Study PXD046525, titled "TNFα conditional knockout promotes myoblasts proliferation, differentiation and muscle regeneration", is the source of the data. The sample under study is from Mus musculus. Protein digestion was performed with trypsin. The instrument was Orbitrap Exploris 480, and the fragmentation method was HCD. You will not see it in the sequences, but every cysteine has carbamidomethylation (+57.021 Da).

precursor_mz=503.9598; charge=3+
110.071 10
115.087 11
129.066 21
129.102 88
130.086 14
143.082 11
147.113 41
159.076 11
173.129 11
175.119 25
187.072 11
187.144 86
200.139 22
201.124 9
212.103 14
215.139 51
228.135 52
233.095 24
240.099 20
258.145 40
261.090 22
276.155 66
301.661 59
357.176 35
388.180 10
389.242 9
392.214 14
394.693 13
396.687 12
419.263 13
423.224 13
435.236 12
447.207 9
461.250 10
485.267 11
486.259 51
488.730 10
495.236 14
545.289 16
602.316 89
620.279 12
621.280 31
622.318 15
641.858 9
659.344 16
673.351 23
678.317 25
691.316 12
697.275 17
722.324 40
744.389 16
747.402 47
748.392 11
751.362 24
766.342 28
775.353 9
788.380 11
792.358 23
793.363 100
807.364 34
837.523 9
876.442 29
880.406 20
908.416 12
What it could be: {"VKKPLEAAAPGTAEK": "strong"}
PTMs: none; Formula: C67H116N18O21; Backbone bonds with an ion: 6 of 14; Taxon: Mus musculus; Precursor neutral mass: 1508.858 Da; Peptide ends: one end was not made by the enzyme; Residues whose order the peaks leave open: V1-K2, K3-A7, P10-A13
Peak labels: {"y1-H2O": 129.102, "y1-NH3": 130.086, "y1": 147.113, "y2-H2O": 258.145, "y2": 276.155, "y6²⁺": 301.661, "b8²⁺": 419.263, "y6": 602.316, "y13²⁺": 641.858, "y7": 673.351, "y8": 744.389, "b8": 837.523}